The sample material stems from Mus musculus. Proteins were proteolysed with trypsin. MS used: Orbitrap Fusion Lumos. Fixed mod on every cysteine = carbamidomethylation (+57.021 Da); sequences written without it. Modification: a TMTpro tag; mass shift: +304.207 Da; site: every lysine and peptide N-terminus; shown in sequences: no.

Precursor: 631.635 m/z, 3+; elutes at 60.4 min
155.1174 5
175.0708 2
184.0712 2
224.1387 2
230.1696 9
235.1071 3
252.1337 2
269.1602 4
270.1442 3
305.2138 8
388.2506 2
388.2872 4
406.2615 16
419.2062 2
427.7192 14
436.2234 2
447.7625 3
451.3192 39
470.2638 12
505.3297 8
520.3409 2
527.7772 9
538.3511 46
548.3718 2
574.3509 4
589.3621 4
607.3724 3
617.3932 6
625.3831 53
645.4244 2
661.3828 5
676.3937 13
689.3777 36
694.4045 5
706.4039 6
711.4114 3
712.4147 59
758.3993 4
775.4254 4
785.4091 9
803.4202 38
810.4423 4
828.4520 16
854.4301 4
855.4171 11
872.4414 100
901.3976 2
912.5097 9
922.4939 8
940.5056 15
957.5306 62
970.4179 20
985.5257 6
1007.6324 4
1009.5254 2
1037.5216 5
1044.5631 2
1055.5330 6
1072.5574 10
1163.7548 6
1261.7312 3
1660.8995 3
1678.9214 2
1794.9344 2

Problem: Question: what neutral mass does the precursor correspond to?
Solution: By the relation M = (m/z − 1.00728) × 3, M is 1891.883 Da.

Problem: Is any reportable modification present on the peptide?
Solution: Yes. Reportable: phosphorylation on S3 and phosphorylation on S6.

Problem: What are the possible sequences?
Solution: TVS(ph)DNS(ph)LSSSK (confident, 99%)

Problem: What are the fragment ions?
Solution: y1+ 451.32, y2+ 538.35, y3+ 625.38, y4+ 712.41, b1+ 406.26, b2+ 505.33, b5+ 901.40, y2-H2O+ 520.34, y3-H2O+ 607.37, y4-H2O+ 694.40, y6-H3PO4++ 447.76, b3-H3PO4+ 574.35, b4-H3PO4+ 689.38, b5-H3PO4+ 803.42, b6-H3PO4+ 970.42, internal SS 175.07, cleaved tag 305.21